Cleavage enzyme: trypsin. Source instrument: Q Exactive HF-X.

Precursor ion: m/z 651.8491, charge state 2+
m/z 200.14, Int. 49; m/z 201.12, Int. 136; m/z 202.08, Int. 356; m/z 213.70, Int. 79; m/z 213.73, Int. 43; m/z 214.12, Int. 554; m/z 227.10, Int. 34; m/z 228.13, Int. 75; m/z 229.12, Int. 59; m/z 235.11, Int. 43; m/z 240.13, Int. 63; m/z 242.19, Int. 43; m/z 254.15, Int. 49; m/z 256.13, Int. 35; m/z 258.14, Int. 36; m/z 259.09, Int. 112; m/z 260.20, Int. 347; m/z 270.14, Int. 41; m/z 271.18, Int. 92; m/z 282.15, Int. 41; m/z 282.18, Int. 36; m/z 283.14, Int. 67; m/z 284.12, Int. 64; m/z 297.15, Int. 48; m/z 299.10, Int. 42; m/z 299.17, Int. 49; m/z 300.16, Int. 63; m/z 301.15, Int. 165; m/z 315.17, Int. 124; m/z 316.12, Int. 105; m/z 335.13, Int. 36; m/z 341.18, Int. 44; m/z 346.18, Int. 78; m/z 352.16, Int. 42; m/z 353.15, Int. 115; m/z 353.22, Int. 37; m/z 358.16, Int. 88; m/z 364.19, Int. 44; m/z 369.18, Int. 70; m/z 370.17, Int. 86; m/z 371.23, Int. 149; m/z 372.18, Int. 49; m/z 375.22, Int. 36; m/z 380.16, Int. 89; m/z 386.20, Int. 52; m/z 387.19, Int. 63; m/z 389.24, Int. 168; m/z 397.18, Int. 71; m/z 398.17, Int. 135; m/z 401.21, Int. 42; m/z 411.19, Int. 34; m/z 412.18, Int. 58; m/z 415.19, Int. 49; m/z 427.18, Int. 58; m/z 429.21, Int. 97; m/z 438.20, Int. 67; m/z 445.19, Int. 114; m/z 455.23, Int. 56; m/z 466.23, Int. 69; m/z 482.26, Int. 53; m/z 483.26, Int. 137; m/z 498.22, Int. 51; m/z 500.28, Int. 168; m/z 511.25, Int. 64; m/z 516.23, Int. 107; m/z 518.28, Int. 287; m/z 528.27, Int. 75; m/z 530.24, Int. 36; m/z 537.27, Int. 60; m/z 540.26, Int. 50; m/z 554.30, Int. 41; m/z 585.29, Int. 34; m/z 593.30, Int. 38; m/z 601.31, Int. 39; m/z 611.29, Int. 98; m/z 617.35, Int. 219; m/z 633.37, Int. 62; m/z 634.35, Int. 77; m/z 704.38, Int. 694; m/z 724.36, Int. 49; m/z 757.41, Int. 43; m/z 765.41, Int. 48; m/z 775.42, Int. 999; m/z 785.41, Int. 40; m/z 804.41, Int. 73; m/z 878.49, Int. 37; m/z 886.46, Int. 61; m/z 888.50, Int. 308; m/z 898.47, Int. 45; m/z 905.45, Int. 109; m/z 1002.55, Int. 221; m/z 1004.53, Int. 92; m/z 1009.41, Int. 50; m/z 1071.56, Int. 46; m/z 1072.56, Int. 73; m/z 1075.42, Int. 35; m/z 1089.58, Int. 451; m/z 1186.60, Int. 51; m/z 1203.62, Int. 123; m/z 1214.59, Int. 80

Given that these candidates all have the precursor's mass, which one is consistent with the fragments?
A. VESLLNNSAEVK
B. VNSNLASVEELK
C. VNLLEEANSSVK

VNSNLASVEELK, candidate B. The matched b and y ions number 3 for A, 15 for B and 3 for C.

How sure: 0.99
Fragment assignments: 202.08 [NS internal], 214.12 [b2], 229.12 [VE internal], 259.09 [EE internal], 260.20 [y2], 283.14 [b3-H2O], 284.12 [b3-NH3], 299.17 [NLA internal], 301.15 [b3], 358.16 [VEE internal], 371.23 [y3-H2O], 386.20 [SNLA internal], 387.19 [ASVE internal], 389.24 [y3], 397.18 [b4-H2O], 398.17 [b4-NH3], 415.19 [b4], 429.21 [NSNL internal], 445.19 [SVEE internal], 500.28 [y4-H2O], 511.25 [b5-NH3], 518.28 [y4], 528.27 [b5], 593.30 [y11-H2O 2+], 617.35 [y5], 704.38 [y6], 757.41 [y7-H2O], 775.42 [y7], 785.41 [b8], 888.50 [y8], 1002.55 [y9], 1071.56 [y10-H2O], 1072.56 [y10-NH3], 1089.58 [y10], 1186.60 [y11-NH3], 1203.62 [y11]